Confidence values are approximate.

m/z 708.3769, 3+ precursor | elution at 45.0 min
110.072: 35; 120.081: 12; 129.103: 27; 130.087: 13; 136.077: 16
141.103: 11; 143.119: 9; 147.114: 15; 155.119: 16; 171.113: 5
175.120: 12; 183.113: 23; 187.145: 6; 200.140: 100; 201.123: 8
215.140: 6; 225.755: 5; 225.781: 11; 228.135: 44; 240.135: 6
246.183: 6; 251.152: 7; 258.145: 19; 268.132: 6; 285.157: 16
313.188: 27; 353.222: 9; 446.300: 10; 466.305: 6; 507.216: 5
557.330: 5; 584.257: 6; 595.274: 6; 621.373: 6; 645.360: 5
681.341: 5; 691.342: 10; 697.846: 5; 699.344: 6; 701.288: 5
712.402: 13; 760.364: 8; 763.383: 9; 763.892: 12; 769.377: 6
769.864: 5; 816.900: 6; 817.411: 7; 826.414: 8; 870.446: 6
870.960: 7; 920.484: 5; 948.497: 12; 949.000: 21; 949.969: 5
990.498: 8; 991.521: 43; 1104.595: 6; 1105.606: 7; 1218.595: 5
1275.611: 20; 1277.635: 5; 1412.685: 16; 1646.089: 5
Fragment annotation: 147.11 [y1] | 246.18 [y2] | 446.30 [y4] | 712.40 [y6] | 990.50 [y8] | 1218.60 [y10] | 1275.61 [y11] | 1412.69 [y12] | 763.38 [y13++] | 870.45 [y15++] | 948.50 [y17++] | 228.14 [b2] | 285.16 [b3] | 129.10 [y1-H2O] | 130.09 [y1-NH3] | 215.14 [y4-NH3++] | 557.33 [y5-H2O] | 268.13 [b3-NH3] | 697.85 [b13-NH3++] | 200.14 [a2] | 143.12 [int LG-CO] | 171.11 [int LG] | 183.11 [int VT-H2O] | 201.12 [int VT] | 240.14 [int GVT-H2O] | 251.15 [int LH] | 258.15 [int GVT] | 110.07 [imm H] | 136.08 [imm Y] | 949.00 [y17++ isotope]
Likeliest peptide: NLGVTILHGDLYDHESLVK, very strong, 99%
Modified residues: none | Elemental formula: C95H151N25O30 | Monoisotopic mass: 2122.1059 Da | Error: +1.4 ppm | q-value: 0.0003 | Measured neutral mass: 2122.109 Da | Residues the ladder does not order: N1-L2, T5-I6, D10-L11, Y12-D13, H14-E15, S16-L17

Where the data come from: The proteins underwent trypsin digestion. Ions fragmented via HCD.